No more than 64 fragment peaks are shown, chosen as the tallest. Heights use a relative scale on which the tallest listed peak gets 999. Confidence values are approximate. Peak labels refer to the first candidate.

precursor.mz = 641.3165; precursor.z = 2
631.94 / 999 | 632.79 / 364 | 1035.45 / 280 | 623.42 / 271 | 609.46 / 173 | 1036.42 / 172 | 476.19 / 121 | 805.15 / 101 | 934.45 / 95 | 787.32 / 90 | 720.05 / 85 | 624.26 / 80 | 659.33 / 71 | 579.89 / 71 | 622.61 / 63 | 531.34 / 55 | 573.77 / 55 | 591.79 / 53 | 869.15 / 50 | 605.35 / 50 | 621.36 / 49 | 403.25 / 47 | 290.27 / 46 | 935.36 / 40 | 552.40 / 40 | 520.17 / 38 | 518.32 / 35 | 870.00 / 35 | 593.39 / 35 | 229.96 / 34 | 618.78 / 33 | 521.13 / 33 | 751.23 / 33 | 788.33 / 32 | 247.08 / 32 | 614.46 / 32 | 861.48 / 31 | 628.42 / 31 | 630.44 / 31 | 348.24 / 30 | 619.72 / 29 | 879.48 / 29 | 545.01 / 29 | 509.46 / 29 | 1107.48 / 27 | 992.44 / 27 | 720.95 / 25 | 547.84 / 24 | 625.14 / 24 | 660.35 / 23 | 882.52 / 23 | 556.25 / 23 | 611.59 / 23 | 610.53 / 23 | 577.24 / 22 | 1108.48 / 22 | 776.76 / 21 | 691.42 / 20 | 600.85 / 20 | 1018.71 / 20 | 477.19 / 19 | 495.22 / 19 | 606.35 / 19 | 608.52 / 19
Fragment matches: 290.27 = y2+; 403.25 = y3+; 531.34 = y4+; 659.33 = y5+; 787.32 = y6+; 934.45 = y7+; 1035.45 = y8+; 247.08 = b2+; 348.24 = b3+; 495.22 = b4+; 623.42 = b5+; 751.23 = b6+; 879.48 = b7+; 992.44 = b8+; 1107.48 = b9+; 605.35 = b5-H2O+; 861.48 = b7-H2O+; 631.94 = prec-H2O++; 624.26 = b5+ iso1; 660.35 = y5+ iso1; 788.33 = y6+ iso1; 935.36 = y7+ iso1; 1036.42 = y8+ iso1; 1108.48 = b9+ iso1
Rank 1: VM[Oxidation]TFQQQIDR - 99%
Chemical formula: C54H88N16O18S | Error: +0.1 ppm | Explained intensity: 57% | Cleavages seen: 8 of 9 | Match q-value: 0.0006 | Taxon: Ceratopteris richardii | Measured neutral mass: 1280.618 Da | Stretches of unproven order: V1-M2

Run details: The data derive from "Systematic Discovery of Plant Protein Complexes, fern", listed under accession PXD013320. Organism: Ceratopteris richardii. Recorded for this sample: run type: fraction series; material: frond extract; extract: native extract, size exclusion chromatography. Cleavage enzyme: trypsin. Data were collected on Orbitrap Fusion. The fragment scans are low resolution (about ±0.5 m/z).